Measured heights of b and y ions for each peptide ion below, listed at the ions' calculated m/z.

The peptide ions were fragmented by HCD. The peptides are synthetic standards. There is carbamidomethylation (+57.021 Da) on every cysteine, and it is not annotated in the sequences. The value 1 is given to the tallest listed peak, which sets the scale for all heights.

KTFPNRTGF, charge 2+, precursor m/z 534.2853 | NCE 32
(691.35 1.00) y6
(939.47 0.76) y8
(838.42 0.71) y7
(346.18 0.10) y6²⁺
(230.15 0.09) b2
(419.71 0.07) y7²⁺
(594.30 0.06) y5
(377.22 0.05) b3
(166.09 0.03) y1
(480.26 0.02) y4
(223.11 0.01) y2
(451.75 0.01) b8²⁺
(372.71 0.01) b6²⁺
(423.24 0.01) b7²⁺
(902.48 0.01) b8
(744.42 0.01) b6

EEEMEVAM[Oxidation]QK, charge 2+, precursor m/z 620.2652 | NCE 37
(493.24 1.00) y4
(592.31 0.68) y5
(422.21 0.56) y3
(721.35 0.51) y6
(259.09 0.47) b2
(275.17 0.32) y2
(852.40 0.24) y7
(388.14 0.22) b3
(147.11 0.15) y1
(981.44 0.11) y8

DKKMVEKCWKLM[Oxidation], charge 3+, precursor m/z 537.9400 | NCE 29
(684.85 1.00) y10²⁺
(620.80 0.49) y9²⁺
(166.05 0.39) y1
(753.34 0.33) y5
(430.24 0.30) b7²⁺
(593.31 0.30) y4
(377.17 0.25) y5²⁺
(441.22 0.21) y6²⁺
(244.13 0.19) b2
(510.25 0.18) b8²⁺
(731.38 0.17) b6
(723.88 0.16) b11²⁺
(667.34 0.15) b10²⁺
(555.28 0.14) y8²⁺
(279.14 0.13) y2
(503.26 0.13) b4
(602.33 0.13) b5
(407.23 0.12) y3
(505.74 0.09) y7²⁺
(603.29 0.07) b9²⁺
(859.47 0.06) b7
(881.44 0.06) y6
(372.22 0.05) b3
(366.19 0.01) b6²⁺

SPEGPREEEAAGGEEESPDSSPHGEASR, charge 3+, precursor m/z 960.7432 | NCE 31
(1139.51 1.00) y11
(570.26 0.79) y11²⁺
(753.35 0.62) b7
(753.36 0.62) y7
(613.77 0.42) y12²⁺
(377.18 0.40) b7²⁺
(377.19 0.40) y7²⁺
(519.25 0.39) y5
(1226.54 0.39) y12
(1153.51 0.32) b11
(464.22 0.27) y9²⁺
(927.43 0.27) y9
(698.80 0.24) b14²⁺
(763.32 0.21) b15²⁺
(1082.47 0.19) b10
(333.19 0.19) y3
(840.40 0.18) y8
(1210.53 0.18) b12
(1396.60 0.17) b14
(1355.58 0.16) y13
(1042.45 0.16) y10
(827.84 0.16) b16²⁺
(656.31 0.16) y6
(1011.44 0.14) b9
(1267.55 0.14) b13
(1654.68 0.14) b16
(871.36 0.13) b17²⁺
(328.66 0.13) y6²⁺
(634.28 0.10) b13²⁺
(1741.71 0.10) b17
(262.15 0.09) y2
(1525.64 0.09) b15
(742.82 0.09) y14²⁺
(185.09 0.08) b2
(175.12 0.08) y1
(577.26 0.08) b11²⁺
(541.74 0.08) b10²⁺
(864.36 0.07) y17²⁺
(1484.62 0.06) y14
(462.23 0.06) y4
(1274.52 0.06) b25²⁺
(420.70 0.06) y8²⁺
(605.77 0.06) b12²⁺
(678.29 0.05) y13²⁺
(314.13 0.05) b3
(807.34 0.05) y15²⁺
(882.40 0.05) b8
(1181.49 0.04) b23²⁺
(624.31 0.04) b6
(506.22 0.03) b9²⁺
(1727.71 0.03) y17
(1210.00 0.03) b24²⁺
(521.73 0.03) y10²⁺
(935.40 0.02) y19²⁺

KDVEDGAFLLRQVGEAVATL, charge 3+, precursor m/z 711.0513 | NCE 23
(950.00 1.00) b18²⁺
(914.48 0.81) b17²⁺
(864.95 0.75) b16²⁺
(233.15 0.43) y2
(829.43 0.27) b15²⁺
(1000.53 0.16) b19²⁺
(736.40 0.13) b13²⁺
(304.19 0.12) y3
(132.10 0.08) y1
(764.91 0.03) b14²⁺
(686.86 0.02) b12²⁺
(403.26 0.02) y4
(343.20 0.02) b3
(587.27 0.01) b5
(715.33 0.01) b7
(862.39 0.01) b8
(622.84 0.01) b11²⁺
(944.51 0.01) y18²⁺
(488.24 0.01) b9²⁺
(887.48 0.01) y9
(474.29 0.01) y5
(244.13 0.01) b2

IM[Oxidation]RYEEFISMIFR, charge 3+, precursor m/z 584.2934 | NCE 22
(653.34 1.00) y5
(985.44 0.40) b7
(493.23 0.36) b7²⁺
(566.31 0.25) y4
(549.77 0.24) b8²⁺
(766.43 0.20) y6
(435.27 0.19) y3
(838.38 0.16) b6
(322.19 0.12) y2
(593.28 0.11) b9²⁺
(419.69 0.11) b6²⁺
(383.72 0.08) y6²⁺
(1098.53 0.06) b8
(327.18 0.06) y5²⁺
(819.39 0.06) y12²⁺
(913.50 0.05) y7
(175.12 0.04) y1
(355.17 0.03) b5²⁺
(745.88 0.03) y11²⁺
(283.66 0.03) y4²⁺
(457.25 0.03) y7²⁺
(709.33 0.03) b5
(658.80 0.02) b10²⁺

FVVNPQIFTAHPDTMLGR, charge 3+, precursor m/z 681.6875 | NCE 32
(247.14 1.00) b2
(792.40 0.93) y14²⁺
(789.39 0.72) y7
(1245.60 0.27) y11
(679.85 0.26) y12²⁺
(926.45 0.25) y8
(577.31 0.22) y5
(623.31 0.21) y11²⁺
(849.43 0.20) y15²⁺
(849.92 0.20) b15²⁺
(1098.54 0.19) y10
(997.49 0.15) y9
(346.21 0.14) b3
(898.96 0.13) y16²⁺
(1358.69 0.11) y12
(743.88 0.10) y13²⁺
(549.77 0.08) y10²⁺
(395.20 0.08) y7²⁺
(463.73 0.07) y8²⁺
(460.26 0.06) b4
(692.34 0.05) y6
(232.14 0.04) y2
(175.12 0.04) y1
(345.22 0.03) y3
(476.26 0.03) y4
(499.25 0.03) y9²⁺
(784.40 0.02) b14²⁺
(1486.75 0.02) y13
(1583.80 0.01) y14
(948.49 0.01) y17²⁺
(557.31 0.01) b5
(685.37 0.01) b6

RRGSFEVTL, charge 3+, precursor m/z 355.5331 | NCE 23
(367.19 1.00) b6²⁺
(416.72 0.66) b7²⁺
(467.25 0.56) b8²⁺
(132.10 0.34) y1
(233.15 0.15) y2
(733.37 0.05) b6
(832.44 0.04) b7
(302.67 0.03) b5²⁺

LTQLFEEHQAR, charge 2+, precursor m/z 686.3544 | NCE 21
(916.43 1.00) y7
(579.29 0.81) y9²⁺
(629.81 0.62) y10²⁺
(769.36 0.59) y6
(1029.51 0.43) y8
(343.20 0.39) b3
(640.32 0.36) y5
(456.28 0.31) b4
(511.27 0.30) y4
(374.21 0.18) y3
(246.16 0.14) y2
(603.35 0.14) b5
(1157.57 0.14) y9
(998.49 0.14) b8
(215.14 0.12) b2
(515.26 0.12) y8²⁺
(1197.59 0.11) b10
(175.12 0.10) y1
(732.39 0.10) b6
(1126.55 0.09) b9
(861.44 0.06) b7

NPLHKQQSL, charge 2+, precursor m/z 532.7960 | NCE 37
(740.40 1.00) y6
(219.13 0.67) y2
(603.35 0.62) y5
(132.10 0.51) y1
(110.07 0.48) H immonium
(212.10 0.46) b2
(325.19 0.46) b3
(475.77 0.26) y8²⁺
(853.49 0.24) y7
(370.71 0.24) y6²⁺
(718.40 0.20) b6
(462.25 0.18) b4
(590.34 0.18) b5
(475.25 0.09) y4
(347.19 0.08) y3
(427.25 0.08) y7²⁺

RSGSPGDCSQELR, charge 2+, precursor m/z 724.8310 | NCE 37
(657.30 1.00) b7
(288.20 0.96) y2
(792.37 0.86) y6
(175.12 0.68) y1
(1161.46 0.59) b11
(388.19 0.34) b4
(1061.47 0.33) y9
(1292.55 0.29) y12
(1205.52 0.21) y11
(531.24 0.18) y9²⁺
(1032.42 0.16) b10
(817.33 0.15) b8
(1274.54 0.15) b12
(904.36 0.14) b9
(542.27 0.10) b6
(964.42 0.10) y8
(632.34 0.09) y5
(329.15 0.08) b7²⁺
(581.23 0.06) b11²⁺
(244.14 0.06) b2
(1148.50 0.05) y10
(417.25 0.05) y3
(409.17 0.04) b8²⁺
(545.30 0.04) y4
(301.16 0.04) b3
(907.39 0.04) y7

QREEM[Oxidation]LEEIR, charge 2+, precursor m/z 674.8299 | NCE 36
(288.20 1.00) y2
(175.12 0.62) y1
(417.25 0.25) y3
(659.37 0.20) y5
(546.29 0.14) y4
(1061.46 0.13) b8
(543.25 0.11) b4
(285.17 0.11) b2
(690.29 0.04) b5
(932.41 0.04) b7
(1064.49 0.04) y8